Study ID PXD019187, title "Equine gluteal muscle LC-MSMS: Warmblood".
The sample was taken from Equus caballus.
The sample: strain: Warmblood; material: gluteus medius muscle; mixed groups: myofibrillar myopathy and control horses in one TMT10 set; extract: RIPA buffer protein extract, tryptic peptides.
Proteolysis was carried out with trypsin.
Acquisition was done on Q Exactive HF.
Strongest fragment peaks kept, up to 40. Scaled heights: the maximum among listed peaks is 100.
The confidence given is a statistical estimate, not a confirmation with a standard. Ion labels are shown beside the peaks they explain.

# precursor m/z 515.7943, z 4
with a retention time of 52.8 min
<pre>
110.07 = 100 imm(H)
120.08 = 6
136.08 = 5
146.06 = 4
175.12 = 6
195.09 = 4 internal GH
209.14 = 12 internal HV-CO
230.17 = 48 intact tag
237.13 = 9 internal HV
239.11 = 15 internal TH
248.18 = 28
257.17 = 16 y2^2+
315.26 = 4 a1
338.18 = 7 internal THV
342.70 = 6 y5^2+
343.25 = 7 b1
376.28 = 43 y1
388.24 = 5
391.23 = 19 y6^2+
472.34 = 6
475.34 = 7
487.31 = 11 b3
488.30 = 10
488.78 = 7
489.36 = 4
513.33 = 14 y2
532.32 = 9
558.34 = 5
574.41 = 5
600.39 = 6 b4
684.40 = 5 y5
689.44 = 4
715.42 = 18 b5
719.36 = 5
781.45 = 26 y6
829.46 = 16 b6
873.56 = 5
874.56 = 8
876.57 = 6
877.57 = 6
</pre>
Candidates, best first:
* (tmt)-IGSLDNITHVPGGGHK(tmt), secure, 99%
Modifications: a TMT 6/10/11-plex tag on the N-terminus and a TMT 6/10/11-plex tag on K16; Formula: C85[13C]8H152N24[15N]2O26; Calculated mass: 2059.1580 Da; Intensity explained: 73%; Bond coverage: 9 of 15; Organism: Equus caballus; Neutral mass: 2059.148 Da